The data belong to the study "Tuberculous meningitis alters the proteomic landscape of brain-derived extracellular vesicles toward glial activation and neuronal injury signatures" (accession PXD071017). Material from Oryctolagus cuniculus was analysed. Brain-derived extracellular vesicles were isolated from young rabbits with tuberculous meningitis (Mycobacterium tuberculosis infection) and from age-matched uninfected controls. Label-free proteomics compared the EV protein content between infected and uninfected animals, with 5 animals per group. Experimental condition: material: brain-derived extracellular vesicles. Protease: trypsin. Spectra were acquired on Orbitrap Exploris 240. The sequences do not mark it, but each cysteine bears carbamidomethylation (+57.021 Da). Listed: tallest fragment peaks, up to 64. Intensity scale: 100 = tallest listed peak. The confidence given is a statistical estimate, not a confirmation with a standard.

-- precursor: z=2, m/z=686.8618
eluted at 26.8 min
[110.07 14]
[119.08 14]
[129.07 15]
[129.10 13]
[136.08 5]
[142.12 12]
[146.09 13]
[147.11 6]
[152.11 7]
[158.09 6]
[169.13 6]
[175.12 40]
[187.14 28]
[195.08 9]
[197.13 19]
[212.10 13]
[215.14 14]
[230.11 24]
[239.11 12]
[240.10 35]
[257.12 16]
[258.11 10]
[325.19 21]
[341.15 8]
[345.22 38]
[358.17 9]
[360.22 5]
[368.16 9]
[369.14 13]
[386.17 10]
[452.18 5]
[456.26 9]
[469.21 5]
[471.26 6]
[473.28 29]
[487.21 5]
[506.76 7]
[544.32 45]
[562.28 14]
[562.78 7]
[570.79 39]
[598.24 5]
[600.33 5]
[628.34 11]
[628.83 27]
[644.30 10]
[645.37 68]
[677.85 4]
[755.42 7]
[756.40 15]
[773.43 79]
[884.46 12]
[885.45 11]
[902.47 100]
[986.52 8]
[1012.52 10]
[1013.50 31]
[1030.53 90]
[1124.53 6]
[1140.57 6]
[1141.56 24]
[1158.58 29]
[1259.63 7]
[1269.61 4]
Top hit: LTQQEQTAQGLR
Estimated confidence: 99%
Modified residues: none
Theoretical neutral mass: 1371.7106 Da
Precursor error: -1.2 ppm
Matched intensity: 79%
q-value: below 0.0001
Organism: Oryctolagus cuniculus
Observed mass: 1371.709 Da
Stretches of unproven order: G10-L11
Labelled peaks: {"y1-NH3": 158.09, "y1": 175.12, "a2": 187.14, "b2-H2O": 197.13, "int. TQ-H2O": 212.10, "b2": 215.14, "int. TQ": 230.11, "int. QE-H2O": 240.10, "int. QQ": 257.12, "int. QE": 258.11, "b3-H2O": 325.19, "y3": 345.22, "int. TQQ": 358.17, "int. QQE-H2O": 368.16, "int. QQE": 386.17, "y4-NH3": 456.26, "y4": 473.28, "int. TQQE": 487.21, "y9-H2O++": 506.76, "y5": 544.32, "y10-H2O++": 570.79, "y6-NH3": 628.34, "y6": 645.37, "precursor-H2O++": 677.85, "y7-H2O": 755.42, "y7-NH3": 756.40, "y7": 773.43, "y8-H2O": 884.46, "y8-NH3": 885.45, "y8": 902.47, "y9-H2O": 1012.52, "y9-NH3": 1013.50, "y9": 1030.53, "y10-H2O": 1140.57, "y10-NH3": 1141.56, "y10": 1158.58, "y11": 1259.63}